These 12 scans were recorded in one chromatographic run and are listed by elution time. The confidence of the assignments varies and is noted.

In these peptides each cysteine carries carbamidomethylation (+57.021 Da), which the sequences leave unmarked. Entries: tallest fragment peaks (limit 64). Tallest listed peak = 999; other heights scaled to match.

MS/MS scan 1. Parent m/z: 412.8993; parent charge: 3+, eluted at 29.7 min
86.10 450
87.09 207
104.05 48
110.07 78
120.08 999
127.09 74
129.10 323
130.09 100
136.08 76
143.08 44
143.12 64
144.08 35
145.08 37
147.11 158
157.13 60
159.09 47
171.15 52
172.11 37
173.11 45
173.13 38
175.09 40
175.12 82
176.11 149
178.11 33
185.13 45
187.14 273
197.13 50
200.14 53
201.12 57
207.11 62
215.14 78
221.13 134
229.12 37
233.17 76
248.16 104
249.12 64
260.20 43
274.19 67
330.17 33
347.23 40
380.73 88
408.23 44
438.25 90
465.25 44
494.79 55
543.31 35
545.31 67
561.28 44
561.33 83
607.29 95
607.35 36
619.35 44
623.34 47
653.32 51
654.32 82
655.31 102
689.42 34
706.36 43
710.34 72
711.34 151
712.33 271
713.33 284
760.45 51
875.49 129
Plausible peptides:
1. FTIDAKDVVTK [near certain]
Formula: C56H93N13O18
Bonds covered: 9 of 10
Peak labels: 86.10 is imm(L/I), 120.08 is imm(F), 129.10 is y1-H2O, 130.09 is y1-NH3, 147.11 is y1, 173.13 is internal-VT-CO, 200.14 is internal-AK, 201.12 is internal-VT, 215.14 is y4-NH3++, 221.13 is a2, 229.12 is internal-ID, 248.16 is y2, 249.12 is b2, 330.17 is internal-TID, 347.23 is y3, 380.73 is y7++, 438.25 is y8++, 494.79 is y9++, 543.31 is y5-H2O, 545.31 is y10++, 561.33 is y5, 689.42 is y6, 760.45 is y7, 875.49 is y8

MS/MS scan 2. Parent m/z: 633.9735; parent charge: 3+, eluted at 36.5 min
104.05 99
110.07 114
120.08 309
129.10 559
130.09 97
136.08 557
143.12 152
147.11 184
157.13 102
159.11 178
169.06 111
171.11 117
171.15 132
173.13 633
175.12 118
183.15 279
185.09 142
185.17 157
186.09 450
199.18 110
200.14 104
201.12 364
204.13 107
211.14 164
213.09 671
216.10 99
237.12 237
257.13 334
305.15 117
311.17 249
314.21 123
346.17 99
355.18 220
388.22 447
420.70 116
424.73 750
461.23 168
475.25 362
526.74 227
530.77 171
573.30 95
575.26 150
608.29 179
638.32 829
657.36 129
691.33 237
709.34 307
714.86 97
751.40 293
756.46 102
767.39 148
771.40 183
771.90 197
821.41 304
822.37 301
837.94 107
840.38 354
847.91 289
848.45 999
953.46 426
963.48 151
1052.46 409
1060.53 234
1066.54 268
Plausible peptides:
1. SVHHFTMPDPLYSPSGK [near certain]
Formula: C86H126N22O25S
Bonds covered: 12 of 16
Peak labels: 104.05 is imm(M), 110.07 is imm(H), 120.08 is imm(F), 129.10 is y1-H2O, 130.09 is y1-NH3, 136.08 is imm(Y), 147.11 is y1, 159.11 is a2, 183.15 is internal-PL-CO, 185.09 is internal-SP, 204.13 is y2, 211.14 is internal-PL, 213.09 is internal-PD, 346.17 is b6-H2O++, 355.18 is b6++, 388.22 is y4, 420.70 is b7++, 424.73 is y8++, 461.23 is b4, 475.25 is y5, 526.74 is b9++, 530.77 is y10++, 575.26 is b10++, 608.29 is b5, 638.32 is y6, 691.33 is b6-H2O, 709.34 is b6, 751.40 is y7, 822.37 is b7-H2O, 840.38 is b7, 848.45 is y8, 963.48 is y9, 1052.46 is b9, 1060.53 is y10

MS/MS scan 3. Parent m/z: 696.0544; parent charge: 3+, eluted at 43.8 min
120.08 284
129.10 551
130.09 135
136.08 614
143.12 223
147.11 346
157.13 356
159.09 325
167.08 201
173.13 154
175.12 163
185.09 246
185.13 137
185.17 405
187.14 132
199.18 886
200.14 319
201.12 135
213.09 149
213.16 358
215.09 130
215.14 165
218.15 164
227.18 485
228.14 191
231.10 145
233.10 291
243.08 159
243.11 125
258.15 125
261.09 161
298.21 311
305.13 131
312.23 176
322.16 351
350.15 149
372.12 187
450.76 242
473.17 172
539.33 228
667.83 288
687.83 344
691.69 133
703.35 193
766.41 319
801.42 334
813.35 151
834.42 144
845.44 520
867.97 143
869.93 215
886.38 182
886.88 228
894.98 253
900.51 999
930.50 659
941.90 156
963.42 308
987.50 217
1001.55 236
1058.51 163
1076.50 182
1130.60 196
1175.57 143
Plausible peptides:
1. LLAVGTPAHLMEGKEPPGIR [very likely]
Formula: C93H156N26O26S
Bonds covered: 6 of 19
Peak labels: 175.12 is y1, 199.18 is a2, 227.18 is b2, 228.14 is internal-AVG, 258.15 is internal-VGT, 298.21 is b3, 539.33 is y5, 766.41 is y14++, 845.44 is y16++, 894.98 is y17++, 930.50 is y18++

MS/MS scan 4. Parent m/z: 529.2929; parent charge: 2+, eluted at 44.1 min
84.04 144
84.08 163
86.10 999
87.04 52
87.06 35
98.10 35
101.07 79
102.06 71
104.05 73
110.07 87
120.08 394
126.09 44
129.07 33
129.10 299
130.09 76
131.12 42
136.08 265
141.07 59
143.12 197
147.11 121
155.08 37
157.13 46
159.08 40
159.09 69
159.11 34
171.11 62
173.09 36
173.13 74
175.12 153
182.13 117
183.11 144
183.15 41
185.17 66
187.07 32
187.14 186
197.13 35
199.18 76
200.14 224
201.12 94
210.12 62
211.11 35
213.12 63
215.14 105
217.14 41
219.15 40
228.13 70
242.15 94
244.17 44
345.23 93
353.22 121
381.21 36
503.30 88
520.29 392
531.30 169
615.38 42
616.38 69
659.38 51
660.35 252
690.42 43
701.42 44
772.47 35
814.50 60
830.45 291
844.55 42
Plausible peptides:
1. QVGIEWGIR [near certain]
Formula: C48H76N14O13
Bonds covered: 5 of 8
Peak labels: 84.04 is imm(E-H2O), 86.10 is imm(L/I), 101.07 is a1, 102.06 is imm(E), 143.12 is internal-GI-CO, 159.09 is imm(W), 171.11 is internal-GI, 175.12 is y1, 200.14 is a2, 210.12 is b2-H2O, 211.11 is b2-NH3, 228.13 is b2, 345.23 is y3, 381.21 is b4-NH3, 520.29 is parent-H2O++, 531.30 is y4, 660.35 is y5, 830.45 is y7

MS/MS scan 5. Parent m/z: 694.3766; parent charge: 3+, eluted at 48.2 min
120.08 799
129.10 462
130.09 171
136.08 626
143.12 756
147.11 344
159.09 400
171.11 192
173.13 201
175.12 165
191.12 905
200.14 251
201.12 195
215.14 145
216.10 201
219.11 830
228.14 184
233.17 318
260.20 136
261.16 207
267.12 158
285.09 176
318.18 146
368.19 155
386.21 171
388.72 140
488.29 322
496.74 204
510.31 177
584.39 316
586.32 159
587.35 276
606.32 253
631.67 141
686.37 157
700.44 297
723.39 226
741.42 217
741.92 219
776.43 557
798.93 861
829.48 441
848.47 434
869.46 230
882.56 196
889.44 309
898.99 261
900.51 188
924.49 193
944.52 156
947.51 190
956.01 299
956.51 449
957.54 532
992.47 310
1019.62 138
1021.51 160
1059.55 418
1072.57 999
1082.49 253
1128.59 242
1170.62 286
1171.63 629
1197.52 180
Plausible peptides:
1. GINTVDSFDIHGQIPALRK [near certain]
Formula: C92H149N27O28
Bonds covered: 9 of 18
Peak labels: 120.08 is imm(F), 129.10 is y1-H2O, 130.09 is y1-NH3, 143.12 is a2, 147.11 is y1, 171.11 is b2, 200.14 is y3-NH3++, 368.19 is b4-H2O, 386.21 is b4, 510.31 is y9++, 584.39 is y5, 741.42 is y13++, 741.92 is y13++ isotope, 798.93 is y14++, 848.47 is y15++, 882.56 is y8, 898.99 is y16++, 947.51 is y17-NH3++, 956.01 is y17++, 956.51 is y17++ isotope, 1019.62 is y9

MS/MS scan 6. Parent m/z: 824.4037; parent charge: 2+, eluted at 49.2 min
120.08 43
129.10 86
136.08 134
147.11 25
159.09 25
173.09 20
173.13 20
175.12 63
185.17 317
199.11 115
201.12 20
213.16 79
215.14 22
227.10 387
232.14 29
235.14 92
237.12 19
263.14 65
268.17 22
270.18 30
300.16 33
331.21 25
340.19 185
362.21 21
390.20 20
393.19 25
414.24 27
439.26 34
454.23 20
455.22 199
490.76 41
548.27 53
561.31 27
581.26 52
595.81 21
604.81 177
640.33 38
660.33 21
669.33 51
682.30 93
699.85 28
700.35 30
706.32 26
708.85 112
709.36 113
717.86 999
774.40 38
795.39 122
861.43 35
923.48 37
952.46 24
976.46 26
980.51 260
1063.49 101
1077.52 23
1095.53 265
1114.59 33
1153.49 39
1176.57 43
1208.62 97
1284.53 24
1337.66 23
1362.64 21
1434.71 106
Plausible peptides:
1. ATLGEISDACEAVVGR [very likely]
Formula: C67H114N20O26S
Bonds covered: 9 of 15
Peak labels: 173.09 is b2, 175.12 is y1, 232.14 is y2, 268.17 is b3-H2O, 331.21 is y3, 454.23 is b5-H2O, 861.43 is y8, 976.46 is y9, 1063.49 is y10, 1176.57 is y11, 1362.64 is y13

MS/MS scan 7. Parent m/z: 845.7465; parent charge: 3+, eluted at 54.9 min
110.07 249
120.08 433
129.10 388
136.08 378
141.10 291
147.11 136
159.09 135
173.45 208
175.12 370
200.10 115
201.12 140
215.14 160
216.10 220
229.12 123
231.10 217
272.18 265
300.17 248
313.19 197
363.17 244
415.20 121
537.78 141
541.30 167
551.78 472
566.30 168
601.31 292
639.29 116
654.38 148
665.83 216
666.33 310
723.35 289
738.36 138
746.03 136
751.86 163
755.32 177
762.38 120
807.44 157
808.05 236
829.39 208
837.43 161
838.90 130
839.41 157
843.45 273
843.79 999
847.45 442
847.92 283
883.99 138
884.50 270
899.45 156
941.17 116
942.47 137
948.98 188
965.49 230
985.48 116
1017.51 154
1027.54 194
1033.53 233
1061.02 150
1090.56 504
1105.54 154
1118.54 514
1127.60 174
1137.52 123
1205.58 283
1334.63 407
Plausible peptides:
1. IWDSHVVQHVEDGPEQLYIDR [near certain]
Formula: C113H167N31O36
Bonds covered: 16 of 20
Peak labels: 110.07 is imm(H), 136.08 is imm(Y), 159.09 is imm(W), 175.12 is y1, 201.12 is internal-VE-CO, 229.12 is internal-VE, 272.18 is a2, 300.17 is b2, 415.20 is b3, 551.78 is b9++, 566.30 is y4, 601.31 is b10++, 639.29 is b5, 665.83 is b11++, 666.33 is b11++ isotope, 723.35 is b12++, 738.36 is b6, 746.03 is y19+++, 751.86 is b13++, 807.44 is y6, 808.05 is y20+++, 837.43 is b7, 899.45 is y15++, 948.98 is y16++, 965.49 is b8, 985.48 is b17++, 1017.51 is y17++, 1033.53 is y8, 1061.02 is y18++, 1090.56 is y9, 1118.54 is y19++, 1205.58 is y10, 1334.63 is y11

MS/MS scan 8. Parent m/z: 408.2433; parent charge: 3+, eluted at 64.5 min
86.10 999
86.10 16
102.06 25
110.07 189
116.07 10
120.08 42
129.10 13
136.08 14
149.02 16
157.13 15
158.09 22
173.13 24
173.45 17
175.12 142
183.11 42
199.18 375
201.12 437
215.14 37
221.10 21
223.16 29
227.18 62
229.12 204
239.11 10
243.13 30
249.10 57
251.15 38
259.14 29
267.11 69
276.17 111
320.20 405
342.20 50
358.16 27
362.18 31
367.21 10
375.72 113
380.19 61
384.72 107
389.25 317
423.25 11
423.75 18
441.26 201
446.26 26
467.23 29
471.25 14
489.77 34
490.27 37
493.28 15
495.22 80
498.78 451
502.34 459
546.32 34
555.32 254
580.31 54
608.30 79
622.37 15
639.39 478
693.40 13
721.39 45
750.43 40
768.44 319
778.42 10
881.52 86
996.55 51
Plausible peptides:
1. IIDEHLKNIK [near certain]
Formula: C55H95N15O16
Bonds covered: 6 of 9
Peak labels: 86.10 is imm(L/I), 102.06 is imm(E), 110.07 is imm(H), 129.10 is y1-H2O, 199.18 is a2, 201.12 is internal-ID-CO, 223.16 is internal-HL-CO, 227.18 is b2, 229.12 is internal-ID, 239.11 is internal-EH-CO, 249.10 is internal-EH-H2O, 251.15 is internal-HL, 267.11 is internal-EH, 342.20 is b3, 358.16 is internal-IDE, 362.18 is internal-EHL-H2O, 380.19 is internal-EHL, 441.26 is y7++, 471.25 is b4, 489.77 is y8-H2O++, 490.27 is y8-NH3++, 495.22 is internal-IDEH, 498.78 is y8++, 502.34 is y4, 546.32 is y9-H2O++, 555.32 is y9++, 580.31 is a5, 608.30 is b5, 693.40 is a6, 721.39 is b6, 881.52 is y7, 996.55 is y8

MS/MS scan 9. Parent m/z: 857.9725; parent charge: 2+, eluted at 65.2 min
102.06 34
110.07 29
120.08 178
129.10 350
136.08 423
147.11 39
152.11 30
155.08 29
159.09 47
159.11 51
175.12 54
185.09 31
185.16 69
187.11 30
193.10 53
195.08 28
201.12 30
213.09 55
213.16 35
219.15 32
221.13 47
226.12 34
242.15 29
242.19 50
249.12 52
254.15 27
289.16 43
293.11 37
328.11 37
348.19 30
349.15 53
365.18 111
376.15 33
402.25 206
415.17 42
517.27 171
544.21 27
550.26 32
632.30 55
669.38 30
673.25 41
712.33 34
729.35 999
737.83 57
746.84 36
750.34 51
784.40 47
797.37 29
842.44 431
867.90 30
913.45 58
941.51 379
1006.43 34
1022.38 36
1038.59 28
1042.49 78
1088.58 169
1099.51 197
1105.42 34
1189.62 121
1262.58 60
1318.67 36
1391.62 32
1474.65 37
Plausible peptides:
1. SVYDLVLEHGILTQK [toss-up]
Peak labels: 102.06 is imm(E), 110.07 is imm(H), 129.10 is y1-H2O, 136.08 is imm(Y), 147.11 is y1, 159.11 is a2, 187.11 is b2, 1038.59 is y9

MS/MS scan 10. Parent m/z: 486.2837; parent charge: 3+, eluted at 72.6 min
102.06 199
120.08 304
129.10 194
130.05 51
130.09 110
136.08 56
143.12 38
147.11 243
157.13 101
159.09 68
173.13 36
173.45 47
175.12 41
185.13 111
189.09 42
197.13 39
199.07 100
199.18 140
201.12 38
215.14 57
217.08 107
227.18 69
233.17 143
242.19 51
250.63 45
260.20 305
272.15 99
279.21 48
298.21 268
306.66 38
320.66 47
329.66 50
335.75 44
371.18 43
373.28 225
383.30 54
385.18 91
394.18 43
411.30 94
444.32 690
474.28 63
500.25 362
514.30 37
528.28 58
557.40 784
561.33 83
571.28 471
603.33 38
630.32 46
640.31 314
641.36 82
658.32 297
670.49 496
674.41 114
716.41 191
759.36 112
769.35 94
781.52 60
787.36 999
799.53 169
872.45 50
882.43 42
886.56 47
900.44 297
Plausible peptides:
1. LRDDASELLALLK [near certain]
Formula: C64H113N17O21
Bonds covered: 9 of 12
Peak labels: 102.06 is imm(E), 129.10 is y1-H2O, 130.09 is y1-NH3, 147.11 is y1, 157.13 is internal-LA-CO, 185.13 is internal-LA, 189.09 is internal-SE-CO, 199.07 is internal-SE-H2O, 199.18 is internal-LL-CO, 217.08 is internal-SE, 227.18 is internal-LL, 242.19 is y2-H2O, 250.63 is b4++, 260.20 is y2, 279.21 is y5++, 298.21 is internal-LLA, 320.66 is b6-H2O++, 329.66 is b6++, 335.75 is y6++, 373.28 is y3, 385.18 is b7-H2O++, 394.18 is b7++, 411.30 is internal-LLAL, 444.32 is y4, 500.25 is b4, 557.40 is y5, 571.28 is b5, 630.32 is a6, 640.31 is b6-H2O, 658.32 is b6, 670.49 is y6, 759.36 is a7, 769.35 is b7-H2O, 781.52 is y7-H2O, 787.36 is b7, 799.53 is y7, 872.45 is a8, 882.43 is b8-H2O, 886.56 is y8, 900.44 is b8

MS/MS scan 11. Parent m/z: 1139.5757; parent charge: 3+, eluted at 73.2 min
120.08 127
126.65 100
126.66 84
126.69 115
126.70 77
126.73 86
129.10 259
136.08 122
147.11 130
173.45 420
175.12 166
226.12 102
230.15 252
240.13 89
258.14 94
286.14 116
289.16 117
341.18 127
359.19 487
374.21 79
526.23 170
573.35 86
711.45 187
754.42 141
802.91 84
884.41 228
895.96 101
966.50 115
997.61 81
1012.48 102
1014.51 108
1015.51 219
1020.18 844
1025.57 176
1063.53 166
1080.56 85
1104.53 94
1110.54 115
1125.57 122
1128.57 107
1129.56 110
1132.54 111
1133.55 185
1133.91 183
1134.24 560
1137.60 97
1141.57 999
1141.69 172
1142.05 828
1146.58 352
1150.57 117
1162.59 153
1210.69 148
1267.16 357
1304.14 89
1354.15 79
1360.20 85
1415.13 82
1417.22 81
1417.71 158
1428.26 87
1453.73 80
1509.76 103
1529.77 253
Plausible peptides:
1. TKEPGANGEPLYLDVVECYAGKENAPLIVGGR [very likely]
Formula: C150H238N40O49S
Bonds covered: 14 of 31
Peak labels: 136.08 is imm(Y), 175.12 is y1, 226.12 is internal-PGA, 230.15 is b2, 289.16 is y3, 341.18 is b3-H2O, 359.19 is b3, 374.21 is internal-PLY, 526.23 is internal-PGANGE, 711.45 is y7, 802.91 is y15++, 884.41 is b9, 966.50 is y18++, 1015.51 is y19-NH3++, 1020.18 is y29+++, 1025.57 is y10, 1080.56 is y20++, 1132.54 is b21++, 1133.91 is parent-NH3+++, 1134.24 is parent-NH3+++ isotope, 1210.69 is y12, 1267.16 is y23++, 1360.20 is y25++, 1417.22 is y26++, 1529.77 is y29++

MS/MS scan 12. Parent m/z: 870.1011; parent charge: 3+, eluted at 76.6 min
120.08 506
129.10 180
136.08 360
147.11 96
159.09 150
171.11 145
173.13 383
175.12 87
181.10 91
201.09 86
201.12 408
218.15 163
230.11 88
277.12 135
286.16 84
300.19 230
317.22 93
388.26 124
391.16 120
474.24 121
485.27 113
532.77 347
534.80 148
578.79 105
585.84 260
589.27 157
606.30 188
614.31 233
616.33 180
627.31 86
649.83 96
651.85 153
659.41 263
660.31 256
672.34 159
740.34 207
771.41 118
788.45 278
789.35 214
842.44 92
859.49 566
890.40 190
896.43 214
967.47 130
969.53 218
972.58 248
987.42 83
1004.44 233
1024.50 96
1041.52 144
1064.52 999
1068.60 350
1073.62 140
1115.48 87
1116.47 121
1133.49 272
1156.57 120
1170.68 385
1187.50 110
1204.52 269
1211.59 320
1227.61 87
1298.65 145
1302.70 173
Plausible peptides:
1. LGMADAIVAGGAEAAVFPAGVGGFNSMK [very likely]
Formula: C115H182N30O35S2
Bonds covered: 13 of 27
Peak labels: 120.08 is imm(F), 129.10 is y1-H2O, 147.11 is y1, 171.11 is b2, 532.77 is y11++, 606.30 is y12++, 672.34 is b7, 740.34 is y7, 771.41 is b8, 842.44 is b9, 896.43 is y9, 967.47 is y10, 1064.52 is y11, 1156.57 is b13, 1211.59 is y12, 1227.61 is b14, 1298.65 is b15

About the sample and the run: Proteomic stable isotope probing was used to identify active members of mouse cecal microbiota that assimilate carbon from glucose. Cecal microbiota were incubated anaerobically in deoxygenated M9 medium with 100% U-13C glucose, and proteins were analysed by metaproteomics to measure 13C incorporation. Experimental condition: organism: mouse cecal microbiota; treatment: 100% U-13C glucose labelling; medium: deoxygenated M9 medium with 0.3 g/L sodium thioglycolate; setting: anaerobic incubation. The proteins were cleaved with trypsin. Tandem mass spectra were obtained on Orbitrap Fusion Lumos by means of HCD fragmentation.